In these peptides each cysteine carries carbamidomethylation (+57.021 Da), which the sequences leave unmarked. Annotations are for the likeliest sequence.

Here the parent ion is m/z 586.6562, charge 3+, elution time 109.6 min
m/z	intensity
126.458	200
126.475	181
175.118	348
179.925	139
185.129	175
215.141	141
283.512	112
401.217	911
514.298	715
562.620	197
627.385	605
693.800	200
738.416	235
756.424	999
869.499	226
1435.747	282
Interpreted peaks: 175.118 (y1), 185.129 (b2), 215.141 (internal-LT), 401.217 (y3), 514.298 (y4), 627.385 (y5), 738.416 (y6-H2O), 756.424 (y6), 869.499 (y7)
Sequence: IADFLTPMLELIPER
How sure: 99%
Modified residues: none | Monoisotopic mass: 1756.9433 Da | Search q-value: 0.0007 | Protein: non-specific serine/threonine protein kinase (SMACR_01589, A0A8S8ZWW1) | Residues: 453-467 | Measured neutral mass: 1756.947 Da | Order not fixed by the main ion series: I1-A2, D3-M8, P13-E14

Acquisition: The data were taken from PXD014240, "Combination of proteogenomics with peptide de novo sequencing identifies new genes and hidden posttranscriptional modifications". Source organism: Sordaria macrospora. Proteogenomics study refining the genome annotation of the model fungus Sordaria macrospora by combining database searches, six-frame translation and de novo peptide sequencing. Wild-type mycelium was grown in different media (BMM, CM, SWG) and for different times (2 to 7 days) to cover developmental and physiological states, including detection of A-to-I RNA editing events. Sample conditions: strain: R19027 (wild type); genotype: wild type; genome: PRJNA391581; material: mycelium; time: 7 days; medium: BMM liquid medium; method: trypsin digestion, pH 8. The digest was prepared with trypsin.